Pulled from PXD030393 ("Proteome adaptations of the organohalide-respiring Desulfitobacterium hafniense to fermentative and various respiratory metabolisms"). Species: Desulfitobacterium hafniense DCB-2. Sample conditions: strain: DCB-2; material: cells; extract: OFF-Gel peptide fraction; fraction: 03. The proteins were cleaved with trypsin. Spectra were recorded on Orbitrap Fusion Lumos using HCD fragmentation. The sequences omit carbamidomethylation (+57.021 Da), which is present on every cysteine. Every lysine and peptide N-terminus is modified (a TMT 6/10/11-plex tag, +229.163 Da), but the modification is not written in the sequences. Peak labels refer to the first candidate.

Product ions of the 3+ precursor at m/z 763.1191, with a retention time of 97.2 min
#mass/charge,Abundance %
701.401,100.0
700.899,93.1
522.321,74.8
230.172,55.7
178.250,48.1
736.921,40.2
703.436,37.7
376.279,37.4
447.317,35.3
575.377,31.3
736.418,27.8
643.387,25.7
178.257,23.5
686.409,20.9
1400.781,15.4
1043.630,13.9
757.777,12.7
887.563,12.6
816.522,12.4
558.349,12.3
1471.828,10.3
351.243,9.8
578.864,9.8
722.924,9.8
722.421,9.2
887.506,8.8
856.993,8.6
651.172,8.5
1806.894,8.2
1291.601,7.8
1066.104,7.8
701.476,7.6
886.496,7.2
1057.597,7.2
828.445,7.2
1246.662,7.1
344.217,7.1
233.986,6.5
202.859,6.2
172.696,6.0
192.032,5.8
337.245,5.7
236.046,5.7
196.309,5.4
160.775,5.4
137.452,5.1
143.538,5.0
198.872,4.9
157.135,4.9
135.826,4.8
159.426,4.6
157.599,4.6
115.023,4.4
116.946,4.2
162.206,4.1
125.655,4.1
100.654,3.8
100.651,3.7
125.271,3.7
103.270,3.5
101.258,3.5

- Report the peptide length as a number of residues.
  A total of 14 residues.

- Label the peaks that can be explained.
    701.401 b_8 2+ iso1
  700.899 b_8 2+
  522.321 b_5 2+
  230.172 intact tag
  736.921 b_9 2+ iso1
  703.436 y_4
  376.279 y_1
  447.317 y_2
  575.377 y_3
  736.418 b_9 2+
  643.387 b_7 2+
  686.409 y_4-NH3
  1400.781 b_8
  1043.630 b_5
  887.563 y_6
  816.522 y_5
  558.349 y_3-NH3
  1471.828 b_9
  351.243 b_2 2+
  578.864 b_6 2+
  856.993 b_11 2+
  701.476 b_2
  344.217 b_1

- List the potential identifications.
  1. NKLNDLEDALQQAK [confident]

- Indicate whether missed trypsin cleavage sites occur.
  Count: 1. Location: after K2.

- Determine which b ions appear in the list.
  b1, b2, b5, b6, b7, b8, b9 and b11.

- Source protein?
  Keratin, type II cytoskeletal 1 (KRT1, P04264, Homo sapiens), residues 442 to 455.

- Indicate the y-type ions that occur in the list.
  y1, y2, y3, y4, y5 and y6.